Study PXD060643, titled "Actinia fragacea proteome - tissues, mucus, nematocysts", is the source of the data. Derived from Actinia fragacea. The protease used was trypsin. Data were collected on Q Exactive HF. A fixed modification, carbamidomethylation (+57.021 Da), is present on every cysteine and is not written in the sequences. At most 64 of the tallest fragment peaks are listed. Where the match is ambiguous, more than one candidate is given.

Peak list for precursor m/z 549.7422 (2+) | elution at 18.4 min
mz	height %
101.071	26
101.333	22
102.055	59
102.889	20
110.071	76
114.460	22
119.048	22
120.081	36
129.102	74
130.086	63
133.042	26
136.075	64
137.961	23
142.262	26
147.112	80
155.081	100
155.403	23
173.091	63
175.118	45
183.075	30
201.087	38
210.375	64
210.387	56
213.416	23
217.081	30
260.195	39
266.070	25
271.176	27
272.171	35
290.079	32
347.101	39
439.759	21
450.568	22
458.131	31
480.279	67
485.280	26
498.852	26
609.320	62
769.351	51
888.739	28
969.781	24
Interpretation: EAECEGYIK [very high, 99%]
Chemical formula: C46H71N11O18S; Precursor mass error: -0.1 ppm; Bonds covered: 6 of 8; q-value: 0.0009; Precursor neutral mass: 1097.470 Da; Order not fixed by the main ion series: E1-A2, G6-Y7
Matched peaks: 102.06 = a1, 129.10 = y1-H2O, 130.09 = y1-NH3, 133.04 = immonium C(cam), 136.08 = immonium Y, 147.11 = y1, 173.09 = a2, 183.08 = b2-H2O, 201.09 = b2, 260.20 = y2, 347.10 = CEG internal, 480.28 = y4, 609.32 = y5, 769.35 = y6